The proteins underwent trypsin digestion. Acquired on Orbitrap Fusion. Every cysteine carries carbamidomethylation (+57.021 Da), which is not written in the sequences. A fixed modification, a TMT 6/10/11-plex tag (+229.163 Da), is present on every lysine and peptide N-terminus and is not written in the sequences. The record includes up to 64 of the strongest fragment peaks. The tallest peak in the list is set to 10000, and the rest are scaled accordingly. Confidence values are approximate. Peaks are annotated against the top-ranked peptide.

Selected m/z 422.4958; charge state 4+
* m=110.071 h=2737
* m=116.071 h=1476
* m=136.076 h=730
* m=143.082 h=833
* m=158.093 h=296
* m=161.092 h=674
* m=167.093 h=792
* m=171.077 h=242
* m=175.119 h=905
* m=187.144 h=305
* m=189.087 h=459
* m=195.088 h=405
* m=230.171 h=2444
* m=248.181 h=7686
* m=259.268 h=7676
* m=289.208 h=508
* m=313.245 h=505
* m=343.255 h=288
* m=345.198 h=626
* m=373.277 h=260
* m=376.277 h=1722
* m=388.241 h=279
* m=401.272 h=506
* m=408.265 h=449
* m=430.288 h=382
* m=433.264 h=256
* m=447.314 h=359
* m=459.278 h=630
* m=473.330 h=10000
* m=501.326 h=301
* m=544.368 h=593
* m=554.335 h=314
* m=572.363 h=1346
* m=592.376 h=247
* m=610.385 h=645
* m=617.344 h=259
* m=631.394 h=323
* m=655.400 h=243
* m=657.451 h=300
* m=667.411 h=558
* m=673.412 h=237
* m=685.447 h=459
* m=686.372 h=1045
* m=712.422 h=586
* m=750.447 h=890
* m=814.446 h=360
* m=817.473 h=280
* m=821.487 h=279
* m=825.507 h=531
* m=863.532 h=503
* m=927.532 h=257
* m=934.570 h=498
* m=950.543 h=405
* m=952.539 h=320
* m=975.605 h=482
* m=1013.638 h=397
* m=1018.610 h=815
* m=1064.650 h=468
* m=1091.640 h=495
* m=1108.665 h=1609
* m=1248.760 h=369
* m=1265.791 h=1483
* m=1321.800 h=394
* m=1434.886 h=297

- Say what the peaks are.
  110.071: imm(H); 230.171: cleaved tag; 289.208: a1; 376.277: y1; 473.330: y2; 592.376: y3-H2O; 610.385: y3; 667.411: y4; 750.447: y5-CH4SO; 814.446: y5; 863.532: y6-CH4SO; 927.532: y6; 934.570: y7-CH4SO

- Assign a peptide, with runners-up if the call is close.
  STLSAAIM(+15.99)GHPK (confidence 98%)

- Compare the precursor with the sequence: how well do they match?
  Theoretical m/z = 422.4958, thus error = 0.0 ppm.

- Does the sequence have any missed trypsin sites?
  It has none.